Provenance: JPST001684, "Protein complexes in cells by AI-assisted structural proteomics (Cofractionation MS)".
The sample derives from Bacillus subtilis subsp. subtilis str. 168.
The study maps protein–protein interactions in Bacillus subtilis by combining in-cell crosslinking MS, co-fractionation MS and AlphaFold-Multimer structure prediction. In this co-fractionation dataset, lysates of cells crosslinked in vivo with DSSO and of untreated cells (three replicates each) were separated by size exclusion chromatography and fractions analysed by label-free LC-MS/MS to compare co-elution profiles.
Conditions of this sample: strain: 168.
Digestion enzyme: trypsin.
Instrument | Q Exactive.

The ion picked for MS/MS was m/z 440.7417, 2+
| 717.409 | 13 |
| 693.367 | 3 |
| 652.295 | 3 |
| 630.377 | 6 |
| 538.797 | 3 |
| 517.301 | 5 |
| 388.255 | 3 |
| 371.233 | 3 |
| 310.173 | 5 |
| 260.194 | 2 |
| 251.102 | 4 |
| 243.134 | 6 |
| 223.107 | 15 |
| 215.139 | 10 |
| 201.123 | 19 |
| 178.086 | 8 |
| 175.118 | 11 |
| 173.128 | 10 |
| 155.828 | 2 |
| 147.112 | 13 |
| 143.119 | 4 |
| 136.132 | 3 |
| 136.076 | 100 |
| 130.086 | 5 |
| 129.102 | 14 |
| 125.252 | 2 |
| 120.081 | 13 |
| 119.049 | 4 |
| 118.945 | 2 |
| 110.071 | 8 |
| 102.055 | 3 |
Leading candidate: YSLEQLK (0.99)
Mods: none | Theoretical neutral mass: 879.4702 Da | Bonds covered: 6 of 6 | Source protein: Uncharacterized protein YddK (yddK, P96648) | Precursor neutral mass: 879.469 Da
Matched peaks:
* 102.055 = imm E
* 129.102 = y1-H2O
* 130.086 = y1-NH3
* 136.076 = imm Y
* 147.112 = y1
* 173.128 = int SL-CO
* 201.123 = int SL
* 215.139 = int LE-CO
* 223.107 = a2
* 243.134 = int LE
* 251.102 = b2
* 260.194 = y2
* 371.233 = y3-NH3
* 388.255 = y3
* 517.301 = y4
* 630.377 = y5
* 717.409 = y6